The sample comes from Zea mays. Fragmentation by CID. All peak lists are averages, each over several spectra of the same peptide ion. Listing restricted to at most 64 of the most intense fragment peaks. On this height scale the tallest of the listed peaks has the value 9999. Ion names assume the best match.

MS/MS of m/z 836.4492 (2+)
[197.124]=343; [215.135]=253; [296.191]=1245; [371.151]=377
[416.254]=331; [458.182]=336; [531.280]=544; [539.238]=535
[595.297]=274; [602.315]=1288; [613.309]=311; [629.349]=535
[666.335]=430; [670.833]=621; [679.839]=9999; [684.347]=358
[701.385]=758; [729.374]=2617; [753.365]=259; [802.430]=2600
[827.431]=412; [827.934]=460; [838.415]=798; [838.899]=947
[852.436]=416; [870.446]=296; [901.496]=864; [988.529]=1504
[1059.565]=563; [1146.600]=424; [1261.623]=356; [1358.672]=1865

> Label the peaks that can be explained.
416.254 is y3, 531.280 is y4, 602.315 is y5, 701.385 is y6, 802.430 is y7, 901.496 is y8, 988.529 is y9, 1059.565 is y10, 1146.600 is y11, 1261.623 is y12, 1358.672 is y13, 679.839 is y13++, 729.374 is y14++, 215.135 is b2, 613.309 is b6, 684.347 is b7, 870.446 is b9, 670.833 is y13-H2O++, 197.124 is b2-H2O, 296.191 is b3-H2O, 595.297 is b6-H2O, 666.335 is b7-H2O, 753.365 is b8-H2O, 852.436 is b9-H2O, 827.431 is prec-H2O++, 371.151 is int PDSA, 458.182 is int PDSAS, 827.934 is prec-H2O++ 13C

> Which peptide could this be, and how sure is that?
ITVPDSASVTVADLQR
ID confidence: 99%